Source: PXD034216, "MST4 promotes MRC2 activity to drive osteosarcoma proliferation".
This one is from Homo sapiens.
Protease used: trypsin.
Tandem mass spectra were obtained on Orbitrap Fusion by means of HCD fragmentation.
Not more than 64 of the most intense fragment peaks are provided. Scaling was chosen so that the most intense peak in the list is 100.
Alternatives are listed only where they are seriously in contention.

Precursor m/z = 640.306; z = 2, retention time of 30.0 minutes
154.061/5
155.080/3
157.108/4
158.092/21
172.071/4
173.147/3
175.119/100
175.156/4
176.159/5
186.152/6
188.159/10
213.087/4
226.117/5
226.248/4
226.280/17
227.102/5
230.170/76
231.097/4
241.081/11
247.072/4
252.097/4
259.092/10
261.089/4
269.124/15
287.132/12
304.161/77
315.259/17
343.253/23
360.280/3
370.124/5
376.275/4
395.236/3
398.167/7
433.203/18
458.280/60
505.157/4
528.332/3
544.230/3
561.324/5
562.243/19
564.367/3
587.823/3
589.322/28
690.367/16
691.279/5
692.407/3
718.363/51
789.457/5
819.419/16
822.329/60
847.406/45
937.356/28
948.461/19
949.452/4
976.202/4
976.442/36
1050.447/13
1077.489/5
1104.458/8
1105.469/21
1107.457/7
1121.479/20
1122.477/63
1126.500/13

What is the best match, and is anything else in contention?
[TMT6plex]-LDMEEEER
P(correct): 99%

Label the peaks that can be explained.
y1-H2O: 157.108
y1-NH3: 158.092
y1: 175.119
cleaved tag: 230.170
int. EE-CO: 231.097
int. EE-H2O: 241.081
int. DM: 247.072
int. EE: 259.092
int. ME: 261.089
y2-NH3: 287.132
y2: 304.161
a1: 315.259
b1: 343.253
y3: 433.203
b2: 458.280
int. DMEE: 505.157
y4-H2O: 544.230
a3: 561.324
y4: 562.243
b3: 589.322
a4: 690.367
b4: 718.363
y6: 822.329
b5: 847.406
y7: 937.356
b6: 976.442

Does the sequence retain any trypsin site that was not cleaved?
Missed cleavages: none.

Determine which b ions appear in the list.
b1, b2, b3, b4, b5 and b6.

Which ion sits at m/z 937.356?
Peak m/z 937.356 -> y7: the last 7 residues (DMEEEER), charge 1+.

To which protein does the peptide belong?
Kinesin-like protein KIF3A (KIF3A, Q9Y496), residues 437 to 444.